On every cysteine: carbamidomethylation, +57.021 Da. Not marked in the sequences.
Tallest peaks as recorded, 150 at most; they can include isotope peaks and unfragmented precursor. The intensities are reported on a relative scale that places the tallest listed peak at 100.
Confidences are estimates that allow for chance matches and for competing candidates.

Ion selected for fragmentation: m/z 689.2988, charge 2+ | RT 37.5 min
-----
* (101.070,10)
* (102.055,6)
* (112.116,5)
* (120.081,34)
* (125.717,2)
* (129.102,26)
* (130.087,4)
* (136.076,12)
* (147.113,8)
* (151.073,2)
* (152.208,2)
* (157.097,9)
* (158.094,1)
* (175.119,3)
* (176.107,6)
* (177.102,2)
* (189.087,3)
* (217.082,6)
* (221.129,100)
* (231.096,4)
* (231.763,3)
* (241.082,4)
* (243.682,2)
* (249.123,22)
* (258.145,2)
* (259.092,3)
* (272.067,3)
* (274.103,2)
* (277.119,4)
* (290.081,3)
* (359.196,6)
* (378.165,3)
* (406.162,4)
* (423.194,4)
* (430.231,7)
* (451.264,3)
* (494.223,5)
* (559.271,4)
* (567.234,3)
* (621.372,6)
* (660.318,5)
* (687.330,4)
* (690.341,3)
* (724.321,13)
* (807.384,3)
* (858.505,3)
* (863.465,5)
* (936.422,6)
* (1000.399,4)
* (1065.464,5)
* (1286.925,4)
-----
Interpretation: TFEEFTEAM(+15.99)EK, 0.99
Formula: C60H88N12O23S; Error: +1.8 ppm; Matched intensity: 67%; Precursor neutral mass: 1376.583 Da
Assigned peaks: 102.06: imm(E), 120.08: imm(F), 129.10: y1-H2O, 130.09: y1-NH3, 147.11: y1, 221.13: a2, 231.10: TE internal, 241.08: EE-H2O internal, 249.12: b2, 258.15: y2-H2O, 259.09: EE internal, 277.12: FE internal, 378.17: b3, 406.16: y3-NH3, 423.19: y3, 430.23: y4-CH4SO, 494.22: y4, 559.27: y5-CH4SO, 660.32: y6-CH4SO, 724.32: y6, 807.38: y7-CH4SO

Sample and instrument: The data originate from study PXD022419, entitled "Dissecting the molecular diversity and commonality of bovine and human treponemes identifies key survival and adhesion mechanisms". Sample conditions: organism: Treponema pedis; material: cell pellet. Proteins were subjected to digestion with trypsin. Instrument | Q Exactive.